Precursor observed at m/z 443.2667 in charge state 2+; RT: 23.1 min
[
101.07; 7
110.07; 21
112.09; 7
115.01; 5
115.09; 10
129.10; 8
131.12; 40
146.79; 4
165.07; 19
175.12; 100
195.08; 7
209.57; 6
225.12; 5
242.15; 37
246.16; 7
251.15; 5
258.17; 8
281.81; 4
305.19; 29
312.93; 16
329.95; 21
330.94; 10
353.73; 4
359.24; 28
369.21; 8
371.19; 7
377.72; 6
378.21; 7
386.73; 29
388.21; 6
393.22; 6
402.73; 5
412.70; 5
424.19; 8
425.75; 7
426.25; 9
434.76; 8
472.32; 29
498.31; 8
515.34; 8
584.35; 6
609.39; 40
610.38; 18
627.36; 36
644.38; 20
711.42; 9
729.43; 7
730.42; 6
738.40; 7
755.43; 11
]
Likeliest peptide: LQEALRR, 55%; else something unlisted, 45%
Observed mass: 884.519 Da
Annotated peaks:
175.12 y1
515.34 y4
258.17 y4++
644.38 y5
386.73 y6++
242.15 b2
371.19 b3
711.42 b6
498.31 y4-NH3
627.36 y5-NH3
755.43 y6-NH3
377.72 y6-H2O++
378.21 y6-NH3++
225.12 b2-NH3
434.76 precursor-NH3++
101.07 imm. Q
112.09 imm. R-NH3

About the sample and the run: The biological material was derived from Homo sapiens. Conditions of this sample: run type: fraction series; material: kidney cortex biopsy, pooled; fraction: gel slice 03. Proteins were cut into peptides with trypsin. Analysis was carried out on Q Exactive HF.